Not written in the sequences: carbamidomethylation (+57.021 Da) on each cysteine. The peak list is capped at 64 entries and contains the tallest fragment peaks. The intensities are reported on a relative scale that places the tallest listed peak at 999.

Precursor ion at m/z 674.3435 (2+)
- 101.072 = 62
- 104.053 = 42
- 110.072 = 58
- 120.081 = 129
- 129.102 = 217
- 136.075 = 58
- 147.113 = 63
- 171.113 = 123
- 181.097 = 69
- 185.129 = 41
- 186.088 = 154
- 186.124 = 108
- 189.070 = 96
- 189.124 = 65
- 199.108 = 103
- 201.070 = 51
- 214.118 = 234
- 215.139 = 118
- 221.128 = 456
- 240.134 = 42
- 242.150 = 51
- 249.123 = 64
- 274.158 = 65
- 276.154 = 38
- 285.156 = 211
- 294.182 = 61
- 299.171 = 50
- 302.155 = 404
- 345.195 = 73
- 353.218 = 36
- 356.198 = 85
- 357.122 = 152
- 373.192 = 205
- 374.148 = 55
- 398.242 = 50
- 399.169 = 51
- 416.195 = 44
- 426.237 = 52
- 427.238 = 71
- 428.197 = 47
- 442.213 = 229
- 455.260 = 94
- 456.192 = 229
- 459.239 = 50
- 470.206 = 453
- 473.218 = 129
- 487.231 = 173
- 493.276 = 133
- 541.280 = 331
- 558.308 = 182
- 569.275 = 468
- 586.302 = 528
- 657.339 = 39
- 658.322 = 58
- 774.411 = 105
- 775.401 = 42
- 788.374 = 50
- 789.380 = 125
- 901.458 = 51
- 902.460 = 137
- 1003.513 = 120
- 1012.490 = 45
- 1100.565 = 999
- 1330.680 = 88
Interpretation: TFPTLNPATEEK (confidence 0.90)
PTMs: none
Chemical formula: C60H94N14O21
Mass error: +0.5 ppm
Matched intensity: 16%
Backbone bonds with an ion: 5 of 11
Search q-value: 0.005
From protein: Aldehyde dehydrogenase domain-containing protein (NEMVEDRAFT_v1g245626, A7SJA5)
Precursor neutral mass: 1346.672 Da
Fragment assignments: 147.113 (y1) | 276.154 (y2) | 788.374 (y7) | 901.458 (y8) | 249.123 (b2) | 129.102 (y1-H2O) | 541.280 (y10-H2O 2+) | 221.128 (a2) | 120.081 (immonium F)

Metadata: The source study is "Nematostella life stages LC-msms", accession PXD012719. Taxon: Nematostella vectensis. The sample was digested using trypsin. Analysis was carried out on Q Exactive. Processing: isotope clusters collapsed and converted to charge 1; other peaks left as measured.